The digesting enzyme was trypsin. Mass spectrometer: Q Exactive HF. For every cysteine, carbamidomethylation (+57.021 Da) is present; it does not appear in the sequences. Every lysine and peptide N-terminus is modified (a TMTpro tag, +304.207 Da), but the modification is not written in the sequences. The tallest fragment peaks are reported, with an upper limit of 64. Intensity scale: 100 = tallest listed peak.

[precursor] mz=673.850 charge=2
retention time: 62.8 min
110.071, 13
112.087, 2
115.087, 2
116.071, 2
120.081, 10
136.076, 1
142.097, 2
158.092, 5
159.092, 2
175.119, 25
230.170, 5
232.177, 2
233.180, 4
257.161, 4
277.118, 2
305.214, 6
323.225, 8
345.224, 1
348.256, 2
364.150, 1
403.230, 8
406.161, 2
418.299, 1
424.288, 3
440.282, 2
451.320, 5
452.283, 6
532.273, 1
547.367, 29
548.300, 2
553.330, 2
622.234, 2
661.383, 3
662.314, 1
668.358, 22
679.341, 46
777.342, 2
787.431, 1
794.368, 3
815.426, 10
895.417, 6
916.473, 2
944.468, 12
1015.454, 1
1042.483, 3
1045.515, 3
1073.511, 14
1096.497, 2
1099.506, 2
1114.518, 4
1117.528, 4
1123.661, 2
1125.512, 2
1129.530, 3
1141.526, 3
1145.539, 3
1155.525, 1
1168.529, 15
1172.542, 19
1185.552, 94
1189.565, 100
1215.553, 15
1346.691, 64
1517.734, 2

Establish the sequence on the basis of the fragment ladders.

A neutral mass of 1345.685 Da follows from the precursor at m/z 673.850 with charge 2+.

From the C-terminus, the y series, with water plus one proton (19.018) as its origin:
y1 175.119: +156.101 = R
y3 403.230: +228.111 = a gap that fits D + L/I, or E + V, or M + P (order open)
y4 532.273: +129.043 = E
y5 679.341: +147.068 = F
y6 794.368: +115.027 = D
y7 895.417: +101.049 = T
Last y ion to MH+: 451.28 = F with the terminal +304.21

b ions: N-terminus first, starting mass one proton (1.007):
b1 452.283: +451.276 = F with the terminal +304.21
b2 553.330: +101.047 = T
b3 668.358: +115.028 = D
b4 815.426: +147.068 = F
b5 944.468: +129.042 = E
b6 1073.511: +129.043 = E
The whole peptide (MH+ - H2O) lies 255.17 above the last b ion, matching a gap that fits R + V (order open)

From b 1073.511, y 175.119 and the neutral mass: 99.07 = V

The peptide that matches is FTDFEEVR, with a calculated mass of 1345.684 Da.

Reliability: confident
Annotated peaks:
ion	m/z
prec	1346.691
y5	679.341
y1	175.119
b3	668.358
b6	1073.511
b5	944.468
imm. F	120.081
b4	815.426
y3	403.230
intact tag	305.214
b1	452.283
y7	895.417
y1-NH3	158.092
y2-NH3	257.161
y6	794.368
a6	1045.515
a1	424.288
b2	553.330
a5	916.473
FEE internal	406.161
y6-NH3	777.342
imm. R-NH3	112.087
TDF internal	364.150
y5-NH3	662.314
y4	532.273
a4	787.431